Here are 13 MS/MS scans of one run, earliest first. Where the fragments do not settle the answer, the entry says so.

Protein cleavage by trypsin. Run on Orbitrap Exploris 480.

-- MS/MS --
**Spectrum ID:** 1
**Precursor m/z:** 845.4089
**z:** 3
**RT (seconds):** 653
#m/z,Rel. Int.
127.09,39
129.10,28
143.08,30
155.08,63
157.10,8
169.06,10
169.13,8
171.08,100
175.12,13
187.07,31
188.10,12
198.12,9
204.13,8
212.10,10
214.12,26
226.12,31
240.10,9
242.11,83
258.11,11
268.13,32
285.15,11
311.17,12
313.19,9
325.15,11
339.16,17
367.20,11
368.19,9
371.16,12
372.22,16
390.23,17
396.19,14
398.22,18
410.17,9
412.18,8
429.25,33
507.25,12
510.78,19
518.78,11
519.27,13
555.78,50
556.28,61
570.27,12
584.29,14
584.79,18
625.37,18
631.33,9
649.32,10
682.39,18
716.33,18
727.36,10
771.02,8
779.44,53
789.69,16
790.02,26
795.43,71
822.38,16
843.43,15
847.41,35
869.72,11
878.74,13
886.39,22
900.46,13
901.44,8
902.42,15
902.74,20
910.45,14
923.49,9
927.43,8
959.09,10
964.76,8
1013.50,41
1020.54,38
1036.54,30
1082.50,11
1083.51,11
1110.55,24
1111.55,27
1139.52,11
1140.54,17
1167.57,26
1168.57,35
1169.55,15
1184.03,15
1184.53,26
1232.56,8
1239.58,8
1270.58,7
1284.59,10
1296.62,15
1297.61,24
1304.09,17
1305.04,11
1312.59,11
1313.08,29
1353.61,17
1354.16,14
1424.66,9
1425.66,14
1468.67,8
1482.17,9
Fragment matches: y1 at 175.12; y10 at 1013.50; y10^2+ at 507.25; y11 at 1110.55; y11^2+ at 555.78; y12 at 1167.57; y12^2+ at 584.29; b2 at 187.07; b12 at 1083.51; b13 at 1140.54; b2-18 at 169.06; b8-18^2+ at 371.16; y11^2+ 13C at 556.28; y12^2+ 13C at 584.79; y11 13C at 1111.55; y12 13C at 1168.57
Shortlist: {"GESGNKGEPGAVGQPGPPGPSGEEGKR selected as M+2": 0.80}

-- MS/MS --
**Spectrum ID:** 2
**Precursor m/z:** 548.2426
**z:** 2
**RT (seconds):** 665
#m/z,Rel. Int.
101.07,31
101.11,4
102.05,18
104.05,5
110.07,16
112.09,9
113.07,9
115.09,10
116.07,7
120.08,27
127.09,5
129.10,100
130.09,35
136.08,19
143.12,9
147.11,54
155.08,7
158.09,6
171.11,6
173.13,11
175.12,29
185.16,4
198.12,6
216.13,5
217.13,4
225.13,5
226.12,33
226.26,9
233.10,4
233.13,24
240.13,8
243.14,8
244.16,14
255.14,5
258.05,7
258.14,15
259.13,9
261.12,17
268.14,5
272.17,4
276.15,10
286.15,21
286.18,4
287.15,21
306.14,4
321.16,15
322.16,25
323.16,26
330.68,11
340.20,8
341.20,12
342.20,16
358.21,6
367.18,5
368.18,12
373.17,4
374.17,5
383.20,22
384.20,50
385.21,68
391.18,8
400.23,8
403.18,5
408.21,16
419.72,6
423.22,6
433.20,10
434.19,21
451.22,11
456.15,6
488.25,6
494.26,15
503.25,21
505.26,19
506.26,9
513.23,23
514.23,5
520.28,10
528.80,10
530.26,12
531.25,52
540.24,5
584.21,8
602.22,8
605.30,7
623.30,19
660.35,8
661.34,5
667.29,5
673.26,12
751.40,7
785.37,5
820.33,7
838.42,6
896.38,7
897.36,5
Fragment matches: y1 at 147.11; y2 at 276.15; y3 at 423.22; y4 at 494.26; y5 at 623.30; y6 at 751.40; y7 at 838.42; y7^2+ at 419.72; b2 at 258.05; b5 at 602.22; b6 at 673.26; b7 at 820.33; y1-18 at 129.10; y1-17 at 130.09; y2-18 at 258.14; y2-17 at 259.13; b4-17 at 456.15; b5-18 at 584.21; Imm-K at 101.11; Imm-E at 102.05; Imm-F at 120.08
Shortlist: {"C(+57.02)N(-17.03)SKEAFEK": 0.90}

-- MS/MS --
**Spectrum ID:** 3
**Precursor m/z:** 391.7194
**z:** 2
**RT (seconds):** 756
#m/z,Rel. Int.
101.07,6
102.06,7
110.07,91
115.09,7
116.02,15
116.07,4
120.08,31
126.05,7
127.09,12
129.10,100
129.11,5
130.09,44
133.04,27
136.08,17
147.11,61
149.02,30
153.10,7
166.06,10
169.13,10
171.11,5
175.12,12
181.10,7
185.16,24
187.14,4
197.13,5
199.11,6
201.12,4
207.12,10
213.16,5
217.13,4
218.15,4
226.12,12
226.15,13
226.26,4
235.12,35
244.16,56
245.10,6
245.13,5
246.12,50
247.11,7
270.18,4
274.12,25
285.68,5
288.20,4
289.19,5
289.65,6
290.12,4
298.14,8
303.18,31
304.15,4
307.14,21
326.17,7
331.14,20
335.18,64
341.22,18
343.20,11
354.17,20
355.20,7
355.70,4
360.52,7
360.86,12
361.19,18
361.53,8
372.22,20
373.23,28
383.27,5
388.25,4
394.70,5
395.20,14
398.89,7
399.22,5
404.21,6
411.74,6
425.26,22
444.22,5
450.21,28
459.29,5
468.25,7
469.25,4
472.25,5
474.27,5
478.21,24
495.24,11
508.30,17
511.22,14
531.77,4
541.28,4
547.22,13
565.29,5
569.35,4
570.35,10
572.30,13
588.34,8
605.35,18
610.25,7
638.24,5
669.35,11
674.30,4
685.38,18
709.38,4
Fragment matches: y1 at 147.11; y2 at 218.15; y3 at 289.19; y4 at 388.25; y5 at 459.29; y6 at 588.34; y7 at 685.38; y7^2+ at 343.20; b4 at 395.20; b6 at 565.29; y1-18 at 129.10; y1-17 at 130.09; y2-17 at 201.12; Imm-E at 102.06
Shortlist: {"PPEAVAAK": 0.90}

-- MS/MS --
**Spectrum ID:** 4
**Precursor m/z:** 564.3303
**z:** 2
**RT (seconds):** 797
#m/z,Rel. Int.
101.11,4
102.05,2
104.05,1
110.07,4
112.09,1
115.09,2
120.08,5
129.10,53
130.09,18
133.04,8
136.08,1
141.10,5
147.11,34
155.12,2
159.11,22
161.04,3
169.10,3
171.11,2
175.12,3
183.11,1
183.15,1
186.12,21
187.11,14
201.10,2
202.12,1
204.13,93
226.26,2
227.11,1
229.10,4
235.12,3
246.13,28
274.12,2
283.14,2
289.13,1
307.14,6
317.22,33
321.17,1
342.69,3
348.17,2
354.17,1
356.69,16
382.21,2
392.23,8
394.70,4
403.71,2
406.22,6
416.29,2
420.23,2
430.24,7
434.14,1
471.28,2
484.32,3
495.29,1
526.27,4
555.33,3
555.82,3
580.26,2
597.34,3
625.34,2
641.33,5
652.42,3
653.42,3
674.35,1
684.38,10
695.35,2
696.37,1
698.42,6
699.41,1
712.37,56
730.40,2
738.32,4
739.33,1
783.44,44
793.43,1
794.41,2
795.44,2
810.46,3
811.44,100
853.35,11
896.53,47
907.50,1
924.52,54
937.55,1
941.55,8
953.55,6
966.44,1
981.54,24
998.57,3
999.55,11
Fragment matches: y1 at 147.11; y2 at 204.13; y3 at 317.22; y4 at 416.29; y7 at 698.42; y9 at 941.55; y9^2+ at 471.28; b2 at 187.11; b4 at 430.24; b6 at 641.33; b6^2+ at 321.17; b7 at 712.37; b7^2+ at 356.69; b8 at 811.44; b8^2+ at 406.22; b9 at 924.52; b10 at 981.54; y1-18 at 129.10; y1-17 at 130.09; y2-18 at 186.12; b2-18 at 169.10; b7-17 at 695.35; b7-17^2+ at 348.17; b8-18 at 793.43; b8-17 at 794.41; b9-17 at 907.50; a2 at 159.11; a7 at 684.38; a8 at 783.44; a9 at 896.53; a10 at 953.55; int(AV) at 171.11; int(PNA) at 283.14; int(PNAV) at 382.21; int(PNAVI) at 495.29; Imm-K at 101.11; Imm-R-17 at 112.09
Shortlist: {"SVSRPNAVIGK": 0.99}

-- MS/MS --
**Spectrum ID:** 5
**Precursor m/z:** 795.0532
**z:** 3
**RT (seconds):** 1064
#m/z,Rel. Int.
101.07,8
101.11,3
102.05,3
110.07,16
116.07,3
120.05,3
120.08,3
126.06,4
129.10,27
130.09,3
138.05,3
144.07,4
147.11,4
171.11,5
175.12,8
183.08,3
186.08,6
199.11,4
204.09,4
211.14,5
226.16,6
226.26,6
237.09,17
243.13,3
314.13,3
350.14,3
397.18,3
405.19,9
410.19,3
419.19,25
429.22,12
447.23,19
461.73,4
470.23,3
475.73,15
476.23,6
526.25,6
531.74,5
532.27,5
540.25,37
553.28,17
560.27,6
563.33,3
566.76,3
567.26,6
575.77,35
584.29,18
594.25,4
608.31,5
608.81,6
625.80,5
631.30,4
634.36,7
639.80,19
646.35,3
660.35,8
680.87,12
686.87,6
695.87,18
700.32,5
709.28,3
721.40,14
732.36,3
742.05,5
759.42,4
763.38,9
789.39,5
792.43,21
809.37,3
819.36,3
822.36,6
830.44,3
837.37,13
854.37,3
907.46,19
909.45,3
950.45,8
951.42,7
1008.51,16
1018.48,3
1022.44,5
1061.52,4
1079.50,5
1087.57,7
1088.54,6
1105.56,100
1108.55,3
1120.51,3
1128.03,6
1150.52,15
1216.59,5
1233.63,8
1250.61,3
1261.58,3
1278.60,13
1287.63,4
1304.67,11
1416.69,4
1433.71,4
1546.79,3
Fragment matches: y1 at 175.12; y4 at 563.33; y5 at 634.36; y6 at 721.40; y7 at 792.43; y8 at 907.46; y9 at 1008.51; y10 at 1105.56; y10^2+ at 553.28; y11 at 1233.63; y12 at 1304.67; y13 at 1433.71; y14 at 1546.79; y20^2+ at 1128.03; b2 at 226.16; b4 at 470.23; b6 at 700.32; b7 at 837.37; b7^2+ at 419.19; b8 at 950.45; b8^2+ at 475.73; b9 at 1079.50; b9^2+ at 540.25; b10 at 1150.52; b10^2+ at 575.77; b11 at 1278.60; b11^2+ at 639.80; y10-17 at 1088.54; y11-17 at 1216.59; y11-18^2+ at 608.31; y11-17^2+ at 608.81; y12-17 at 1287.63; y13-17 at 1416.69; b7-18 at 819.36; b7-18^2+ at 410.19; b9-17^2+ at 531.74; b10-18^2+ at 566.76; b10-17^2+ at 567.26; a1 at 101.11; int(PT-28) at 171.11; int(PT) at 199.11; int(LE) at 243.13; int(PTD) at 314.13; int(PEDETH) at 709.28; Imm-Q at 101.07; Imm-E at 102.05; Imm-H at 110.07; Imm-F at 120.08
Shortlist: {"KPEDETHLEAQPTDASAQFIR": 0.99}

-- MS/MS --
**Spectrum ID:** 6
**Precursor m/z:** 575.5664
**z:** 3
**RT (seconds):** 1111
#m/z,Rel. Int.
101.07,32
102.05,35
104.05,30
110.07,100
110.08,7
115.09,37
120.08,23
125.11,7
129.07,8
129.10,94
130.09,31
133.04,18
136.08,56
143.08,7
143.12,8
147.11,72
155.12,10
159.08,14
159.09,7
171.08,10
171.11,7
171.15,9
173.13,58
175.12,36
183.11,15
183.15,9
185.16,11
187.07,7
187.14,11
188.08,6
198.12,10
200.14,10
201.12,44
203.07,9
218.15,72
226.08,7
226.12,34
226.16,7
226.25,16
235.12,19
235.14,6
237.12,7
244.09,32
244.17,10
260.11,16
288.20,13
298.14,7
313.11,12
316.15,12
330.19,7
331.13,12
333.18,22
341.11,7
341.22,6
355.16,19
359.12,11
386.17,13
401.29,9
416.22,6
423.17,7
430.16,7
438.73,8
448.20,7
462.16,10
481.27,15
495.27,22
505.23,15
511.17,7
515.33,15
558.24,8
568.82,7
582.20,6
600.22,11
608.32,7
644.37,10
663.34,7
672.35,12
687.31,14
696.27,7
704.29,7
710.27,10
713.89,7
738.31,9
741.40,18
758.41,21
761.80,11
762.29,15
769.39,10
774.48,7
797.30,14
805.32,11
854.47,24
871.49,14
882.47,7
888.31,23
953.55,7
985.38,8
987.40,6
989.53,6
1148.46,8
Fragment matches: nothing assigned
Shortlist: not identified

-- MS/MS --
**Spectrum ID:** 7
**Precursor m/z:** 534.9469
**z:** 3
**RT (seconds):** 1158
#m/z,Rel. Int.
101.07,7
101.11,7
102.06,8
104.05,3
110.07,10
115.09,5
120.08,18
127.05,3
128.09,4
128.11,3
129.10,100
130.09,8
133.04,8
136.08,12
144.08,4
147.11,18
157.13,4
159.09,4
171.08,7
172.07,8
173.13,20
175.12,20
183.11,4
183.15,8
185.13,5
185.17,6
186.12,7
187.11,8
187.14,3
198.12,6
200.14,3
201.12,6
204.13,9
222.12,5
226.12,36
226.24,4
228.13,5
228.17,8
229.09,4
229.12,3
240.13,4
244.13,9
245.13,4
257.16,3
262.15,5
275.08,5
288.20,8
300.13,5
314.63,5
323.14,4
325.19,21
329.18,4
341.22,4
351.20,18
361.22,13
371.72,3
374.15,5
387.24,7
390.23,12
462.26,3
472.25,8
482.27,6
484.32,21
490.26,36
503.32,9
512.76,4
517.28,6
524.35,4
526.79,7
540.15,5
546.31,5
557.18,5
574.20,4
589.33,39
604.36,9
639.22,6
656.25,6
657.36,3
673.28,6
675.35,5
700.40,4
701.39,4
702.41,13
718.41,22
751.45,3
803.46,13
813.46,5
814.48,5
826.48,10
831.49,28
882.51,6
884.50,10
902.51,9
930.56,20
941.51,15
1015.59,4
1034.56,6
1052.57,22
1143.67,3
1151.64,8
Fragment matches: y1 at 147.11; y3 at 390.23; y4 at 503.32; y5 at 604.36; y6 at 718.41; y7 at 831.49; y8 at 930.56; y10 at 1143.67; b2 at 172.07; b3 at 229.09; b4 at 300.13; b6 at 574.20; y1-18 at 129.10; y1-17 at 130.09; y3-17^2+ at 187.11; y6-18 at 700.40; y6-17 at 701.39; b6-17 at 557.18; b7-17 at 656.25; a2 at 144.08; int(INT) at 329.18; int(C(+57.02)NV) at 374.15; Imm-K at 101.11; Imm-C(cam) at 133.04
Shortlist: {"NGGAC(+57.02)NVVINTLGK(+58.01)K": 0.70}

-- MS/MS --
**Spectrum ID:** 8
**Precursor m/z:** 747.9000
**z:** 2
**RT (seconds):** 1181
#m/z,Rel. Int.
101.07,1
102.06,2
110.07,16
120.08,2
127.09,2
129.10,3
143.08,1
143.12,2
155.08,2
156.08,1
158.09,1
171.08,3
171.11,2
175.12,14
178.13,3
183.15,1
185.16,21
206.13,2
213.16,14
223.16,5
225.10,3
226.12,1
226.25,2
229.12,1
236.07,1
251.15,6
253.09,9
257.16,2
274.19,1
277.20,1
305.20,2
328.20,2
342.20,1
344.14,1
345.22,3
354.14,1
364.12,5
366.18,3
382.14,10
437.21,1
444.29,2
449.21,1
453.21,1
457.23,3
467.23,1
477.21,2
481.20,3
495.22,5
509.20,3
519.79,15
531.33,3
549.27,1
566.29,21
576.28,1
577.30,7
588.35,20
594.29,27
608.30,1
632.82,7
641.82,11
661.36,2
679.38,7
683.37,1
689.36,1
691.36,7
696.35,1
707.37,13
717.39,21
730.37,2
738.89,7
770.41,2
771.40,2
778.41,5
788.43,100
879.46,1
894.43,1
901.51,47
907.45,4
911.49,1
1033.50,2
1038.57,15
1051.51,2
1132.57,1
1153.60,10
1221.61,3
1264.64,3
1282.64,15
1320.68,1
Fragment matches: y1 at 175.12; y2 at 274.19; y3 at 345.22; y4 at 444.29; y5 at 531.33; y6 at 588.35; y7 at 717.39; y8 at 788.43; y9 at 901.51; y10 at 1038.57; y10^2+ at 519.79; y11 at 1153.60; y11^2+ at 577.30; y12 at 1282.64; y12^2+ at 641.82; y13^2+ at 691.36; b2 at 213.16; b3 at 342.20; b4 at 457.23; b5 at 594.29; b6 at 707.37; b7 at 778.41; b8 at 907.45; b10 at 1051.51; b12 at 1221.61; b13 at 1320.68; y1-17 at 158.09; y2-17 at 257.16; y3-17 at 328.20; y8-18 at 770.41; y8-17 at 771.40; y12-18^2+ at 632.82; b5-18 at 576.28; b6-18 at 689.36; b10-18 at 1033.50; b11-18 at 1132.57; a2 at 185.16; a5 at 566.29; a6 at 679.38; precursor-18^2+ at 738.89; int(VA-28) at 143.12; int(VA) at 171.11; int(HI-28) at 223.16; int(DH-28) at 225.10; int(VE) at 229.12; int(HI) at 251.15; int(DH) at 253.09; int(VED) at 344.14; int(EDH-18) at 364.12; int(DHI) at 366.18; int(EDH) at 382.14; int(DHIA) at 437.21; int(VEDH) at 481.20; int(EDHI) at 495.22; Imm-E at 102.06; Imm-H at 110.07
Shortlist: {"LVEDHIAEGSVAVR": 0.99}

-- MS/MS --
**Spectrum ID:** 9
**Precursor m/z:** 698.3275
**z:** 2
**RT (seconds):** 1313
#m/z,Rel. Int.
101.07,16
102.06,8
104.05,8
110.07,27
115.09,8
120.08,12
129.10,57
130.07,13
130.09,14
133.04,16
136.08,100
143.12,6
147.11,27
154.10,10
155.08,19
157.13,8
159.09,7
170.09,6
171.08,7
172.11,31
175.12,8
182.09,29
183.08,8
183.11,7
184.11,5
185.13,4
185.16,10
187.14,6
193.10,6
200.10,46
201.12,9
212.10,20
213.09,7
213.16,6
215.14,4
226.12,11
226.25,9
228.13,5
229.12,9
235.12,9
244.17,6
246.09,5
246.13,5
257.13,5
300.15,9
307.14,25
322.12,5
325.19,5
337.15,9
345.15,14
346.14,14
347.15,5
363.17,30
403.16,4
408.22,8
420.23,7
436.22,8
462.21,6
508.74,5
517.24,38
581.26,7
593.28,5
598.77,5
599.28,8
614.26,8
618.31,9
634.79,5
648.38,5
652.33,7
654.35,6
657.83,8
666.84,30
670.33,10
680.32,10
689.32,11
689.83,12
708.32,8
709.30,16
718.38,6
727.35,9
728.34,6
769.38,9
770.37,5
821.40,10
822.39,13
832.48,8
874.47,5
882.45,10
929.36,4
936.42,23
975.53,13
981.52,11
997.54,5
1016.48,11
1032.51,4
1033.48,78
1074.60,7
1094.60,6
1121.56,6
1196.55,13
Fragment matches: y1 at 147.11; y2 at 307.14; y3 at 420.23; y5 at 709.30; y6 at 822.39; y7 at 936.42; y8 at 1033.48; y8^2+ at 517.24; y9 at 1196.55; b2 at 200.10; b3 at 363.17; y1-18 at 129.10; y1-17 at 130.09; b2-18 at 182.09; b2-17 at 183.08; b3-18 at 345.15; b3-17 at 346.14; a1 at 101.07; a2 at 172.11; precursor-18^2+ at 689.32; int(PN-28) at 184.11; int(PN) at 212.10; int(NL) at 228.13; int(PNL) at 325.19; int(LC(+57.02)Q(+0.98)) at 403.16; int(PNLC(+57.02)Q(+0.98)) at 614.26; Imm-C(cam) at 133.04; Imm-Y at 136.08
Shortlist: {"QAYPNLC(+57.02)Q(+0.98)LC(+57.02)K": 0.50, "QAYPN(+0.98)LC(+57.02)QLC(+57.02)K": 0.35}

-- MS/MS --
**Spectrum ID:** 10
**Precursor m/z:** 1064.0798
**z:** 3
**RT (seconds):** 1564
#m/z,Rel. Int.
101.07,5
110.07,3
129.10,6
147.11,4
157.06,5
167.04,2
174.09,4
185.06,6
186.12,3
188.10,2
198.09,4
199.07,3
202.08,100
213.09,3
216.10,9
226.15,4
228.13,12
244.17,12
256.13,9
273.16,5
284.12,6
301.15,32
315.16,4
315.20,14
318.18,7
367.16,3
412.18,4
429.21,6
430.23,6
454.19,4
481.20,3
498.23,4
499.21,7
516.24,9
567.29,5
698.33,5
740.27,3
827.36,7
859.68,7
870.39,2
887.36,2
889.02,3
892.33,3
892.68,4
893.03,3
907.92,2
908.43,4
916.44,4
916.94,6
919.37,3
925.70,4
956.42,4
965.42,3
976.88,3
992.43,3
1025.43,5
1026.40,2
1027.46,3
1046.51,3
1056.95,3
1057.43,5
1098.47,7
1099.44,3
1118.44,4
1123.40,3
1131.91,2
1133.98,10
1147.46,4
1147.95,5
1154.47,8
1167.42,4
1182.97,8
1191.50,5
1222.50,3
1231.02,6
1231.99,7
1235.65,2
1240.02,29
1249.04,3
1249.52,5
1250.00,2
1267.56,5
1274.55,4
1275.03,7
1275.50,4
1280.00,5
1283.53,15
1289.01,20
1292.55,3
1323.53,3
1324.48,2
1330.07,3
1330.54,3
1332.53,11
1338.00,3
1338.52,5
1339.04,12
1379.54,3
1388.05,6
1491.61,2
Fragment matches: y1 at 147.11; y2 at 244.17; y3 at 315.20; y4 at 430.23; y5 at 567.29; y6 at 698.33; y8 at 956.42; y9 at 1123.40; y15^2+ at 919.37; y16^2+ at 976.88; y22^2+ at 1338.00; b2 at 202.08; b3 at 301.15; b4 at 429.21; b5 at 516.24; y1-18 at 129.10; y2-18 at 226.15; y9-98 at 1025.43; y10-98 at 1154.47; y11-98 at 1267.56; y15-98^2+ at 870.39; y17-98^2+ at 992.43; y18-98^2+ at 1056.95; y19-98^2+ at 1147.46; y20-98^2+ at 1182.97; y22-98^2+ at 1289.01; y23-98^2+ at 1332.53; b2-17 at 185.06; b3-17 at 284.12; b4-17 at 412.18; b5-18 at 498.23; b5-17 at 499.21; a2 at 174.09; a3 at 273.16; int(QS-28) at 188.10; int(QS-18) at 198.09; int(PD) at 213.09; int(QS) at 216.10; int(VQ) at 228.13; int(VQS) at 315.16; Imm-Q at 101.07; Imm-H at 110.07
Shortlist: {"SNVQSPDAT(+79.97)EEDFTSHIES(+79.97)EEMHDAPK": 0.98}

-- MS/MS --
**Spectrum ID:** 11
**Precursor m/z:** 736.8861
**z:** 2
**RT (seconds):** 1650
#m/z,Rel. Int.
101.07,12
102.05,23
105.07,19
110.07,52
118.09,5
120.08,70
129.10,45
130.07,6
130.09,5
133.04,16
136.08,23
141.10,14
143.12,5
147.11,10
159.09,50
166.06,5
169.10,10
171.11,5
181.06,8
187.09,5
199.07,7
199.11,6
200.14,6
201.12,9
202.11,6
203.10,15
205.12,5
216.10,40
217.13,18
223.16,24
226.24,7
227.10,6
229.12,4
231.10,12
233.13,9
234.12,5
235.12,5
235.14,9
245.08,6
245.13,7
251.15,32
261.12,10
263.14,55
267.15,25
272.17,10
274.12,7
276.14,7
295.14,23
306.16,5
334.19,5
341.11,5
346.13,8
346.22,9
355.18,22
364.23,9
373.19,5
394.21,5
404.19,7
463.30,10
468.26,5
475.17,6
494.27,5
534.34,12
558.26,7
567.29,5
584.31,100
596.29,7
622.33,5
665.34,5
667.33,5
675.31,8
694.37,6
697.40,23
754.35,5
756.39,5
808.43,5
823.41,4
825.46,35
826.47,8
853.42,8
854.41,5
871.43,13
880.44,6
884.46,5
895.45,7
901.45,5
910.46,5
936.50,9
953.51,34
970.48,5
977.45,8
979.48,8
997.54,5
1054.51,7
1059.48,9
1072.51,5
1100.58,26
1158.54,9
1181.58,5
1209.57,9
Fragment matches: y2 at 272.17; y6 at 584.31; y7 at 697.40; y8 at 825.46; y9 at 953.51; y10 at 1100.58; b3 at 373.19; y6-17 at 567.29; y8-17 at 808.43; y9-17 at 936.50; y9-18^2+ at 468.26; b2-18 at 169.10; b3-18 at 355.18; int(GSA) at 216.10; int(FQQ) at 404.19; Imm-Q at 101.07; Imm-F at 120.08; Imm-W at 159.09
Shortlist: {"VSWFQQIPGSAPR": 0.99}

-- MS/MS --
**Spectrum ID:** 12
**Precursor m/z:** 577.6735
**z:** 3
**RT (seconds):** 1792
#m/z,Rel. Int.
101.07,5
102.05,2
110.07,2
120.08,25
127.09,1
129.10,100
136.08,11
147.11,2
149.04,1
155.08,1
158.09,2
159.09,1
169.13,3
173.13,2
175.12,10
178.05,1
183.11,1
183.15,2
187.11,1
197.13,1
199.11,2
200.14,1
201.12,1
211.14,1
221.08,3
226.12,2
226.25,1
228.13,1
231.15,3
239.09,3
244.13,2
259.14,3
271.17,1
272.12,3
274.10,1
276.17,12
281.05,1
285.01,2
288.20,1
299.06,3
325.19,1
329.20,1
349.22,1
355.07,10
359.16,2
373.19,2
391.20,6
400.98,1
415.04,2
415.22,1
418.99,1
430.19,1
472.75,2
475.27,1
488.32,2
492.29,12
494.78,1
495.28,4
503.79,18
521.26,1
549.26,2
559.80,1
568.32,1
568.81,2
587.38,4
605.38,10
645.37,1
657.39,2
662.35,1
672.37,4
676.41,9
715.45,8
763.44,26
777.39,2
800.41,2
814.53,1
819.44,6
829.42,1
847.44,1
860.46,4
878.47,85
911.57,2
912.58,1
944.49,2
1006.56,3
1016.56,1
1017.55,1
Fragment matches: y1 at 175.12; y2 at 288.20; y4 at 488.32; y5 at 587.38; y6 at 715.45; y7 at 814.53; y8 at 911.57; b6 at 672.37; b7 at 819.44; y1-17 at 158.09; y2-17 at 271.17; y6-18^2+ at 349.22; Imm-Q at 101.07; Imm-F at 120.08
Shortlist: {"KLDMLAFPVQVSLLR selected as M+1": 0.90}

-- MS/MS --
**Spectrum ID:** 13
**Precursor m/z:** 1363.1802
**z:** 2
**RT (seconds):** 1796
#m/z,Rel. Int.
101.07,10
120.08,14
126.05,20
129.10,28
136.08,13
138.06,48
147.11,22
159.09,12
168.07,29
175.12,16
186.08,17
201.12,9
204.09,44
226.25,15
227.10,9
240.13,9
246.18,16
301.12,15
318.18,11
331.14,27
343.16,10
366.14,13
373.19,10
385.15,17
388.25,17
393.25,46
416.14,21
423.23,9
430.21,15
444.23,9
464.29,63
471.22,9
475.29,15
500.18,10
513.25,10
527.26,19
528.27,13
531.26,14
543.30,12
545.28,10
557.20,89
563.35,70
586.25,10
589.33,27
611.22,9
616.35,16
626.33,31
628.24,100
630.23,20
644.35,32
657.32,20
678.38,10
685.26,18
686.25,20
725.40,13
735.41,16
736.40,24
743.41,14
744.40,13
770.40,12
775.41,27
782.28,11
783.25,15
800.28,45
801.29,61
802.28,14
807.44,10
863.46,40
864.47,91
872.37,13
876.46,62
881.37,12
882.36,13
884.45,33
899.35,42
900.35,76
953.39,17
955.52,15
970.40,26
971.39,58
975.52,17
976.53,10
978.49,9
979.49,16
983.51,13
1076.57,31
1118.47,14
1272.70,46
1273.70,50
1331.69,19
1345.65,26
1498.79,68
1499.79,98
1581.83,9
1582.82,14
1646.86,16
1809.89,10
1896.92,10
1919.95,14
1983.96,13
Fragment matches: y1 at 147.11; y4 at 388.25; y5 at 475.29; y6 at 589.33; y7 at 775.41; y8 at 876.46; y9 at 975.52; y10 at 1076.57; y12 at 1272.70; y14 at 1498.79; b2 at 201.12; b5 at 531.26; b6 at 644.35; b7 at 743.41; y1-18 at 129.10; y15-64 at 1581.83; b5-18 at 513.25; b6-18 at 626.33; b7-18 at 725.40; a6 at 616.35; Imm-Y at 136.08; Imm-W at 159.09; y12 13C at 1273.70; y14 13C at 1499.79
Shortlist: {"VTLGC(+57.02)LVSSYM(+15.99)PEPVTVTWNSGALK": 0.99}